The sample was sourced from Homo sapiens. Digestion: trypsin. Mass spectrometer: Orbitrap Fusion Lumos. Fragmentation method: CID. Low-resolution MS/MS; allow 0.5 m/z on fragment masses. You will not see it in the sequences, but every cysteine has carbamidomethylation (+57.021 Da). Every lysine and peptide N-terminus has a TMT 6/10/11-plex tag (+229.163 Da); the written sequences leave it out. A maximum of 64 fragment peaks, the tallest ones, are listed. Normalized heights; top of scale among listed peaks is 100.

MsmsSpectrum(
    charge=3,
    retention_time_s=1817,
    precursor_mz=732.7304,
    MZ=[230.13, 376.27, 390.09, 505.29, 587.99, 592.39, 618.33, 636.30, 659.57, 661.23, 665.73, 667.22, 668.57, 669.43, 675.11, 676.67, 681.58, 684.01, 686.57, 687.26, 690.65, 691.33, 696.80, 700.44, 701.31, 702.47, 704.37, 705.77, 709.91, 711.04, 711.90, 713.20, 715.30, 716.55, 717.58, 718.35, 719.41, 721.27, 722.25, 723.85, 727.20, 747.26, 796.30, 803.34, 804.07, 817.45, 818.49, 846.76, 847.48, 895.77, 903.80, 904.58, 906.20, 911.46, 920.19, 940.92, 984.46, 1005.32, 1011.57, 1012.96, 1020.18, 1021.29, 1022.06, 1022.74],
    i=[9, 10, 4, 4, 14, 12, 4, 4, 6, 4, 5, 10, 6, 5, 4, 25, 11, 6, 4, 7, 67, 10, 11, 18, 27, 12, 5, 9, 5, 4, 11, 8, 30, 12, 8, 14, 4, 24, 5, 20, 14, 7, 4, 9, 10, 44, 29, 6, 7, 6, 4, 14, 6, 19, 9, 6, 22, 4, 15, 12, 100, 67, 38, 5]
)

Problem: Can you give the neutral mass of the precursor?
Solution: First m/z − 1.00728, then × 3: 2195.169 Da.

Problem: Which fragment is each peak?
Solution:
ion	m/z
b8 2+	690.65
y5	817.45
y5 M+1	818.49
y6 2+	587.99
y3	592.39
b8-H2O 2+	681.58
y8 2+	667.22
y1	376.27
y10 2+ or b10 2+	803.34
b4-NH3	687.26
b4	704.37
y2	505.29
b1	390.09

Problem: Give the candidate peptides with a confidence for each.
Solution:
* CNSLCGTKPQSEK	near certain